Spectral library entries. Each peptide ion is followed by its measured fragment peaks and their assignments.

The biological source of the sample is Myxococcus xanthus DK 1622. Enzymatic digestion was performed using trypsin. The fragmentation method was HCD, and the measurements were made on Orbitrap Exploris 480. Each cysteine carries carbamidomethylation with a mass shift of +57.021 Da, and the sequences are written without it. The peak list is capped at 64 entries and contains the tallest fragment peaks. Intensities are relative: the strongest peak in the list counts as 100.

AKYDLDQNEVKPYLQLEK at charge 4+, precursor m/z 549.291
262.120 15
266.121 15
272.170 30
321.160 17
322.162 22
343.207 32
358.189 50
389.236 20 y3
443.238 30
445.753 17 y7²⁺
458.239 31
465.713 15 b8-H2O²⁺
469.170 20
469.283 47
475.233 16
478.230 24 b4
485.245 49
500.273 18 y4-NH3
509.798 20 y8²⁺
517.296 34 y4
531.278 42
533.734 18
540.314 57
540.804 21
571.302 15
572.283 26
573.265 100
579.290 16
591.316 22 b5
614.848 20 y10-H2O²⁺
630.379 22 y5
680.871 34 y11²⁺
681.360 29
685.358 18
686.351 57
699.008 21
699.345 38
700.367 34
700.889 50
701.381 30
706.344 23 b6
709.392 18
713.427 17
715.368 51
736.389 28 y12-NH3²⁺
738.368 17
749.354 31
765.882 24
772.400 69
773.390 26
804.478 18
805.470 16
826.475 16
837.444 15
844.342 44
845.340 54
846.333 37
885.487 73
890.509 68 y7
891.489 33
912.411 15
930.432 16 b8-H2O
957.421 17
958.428 50
ID confidence: near certain, 99%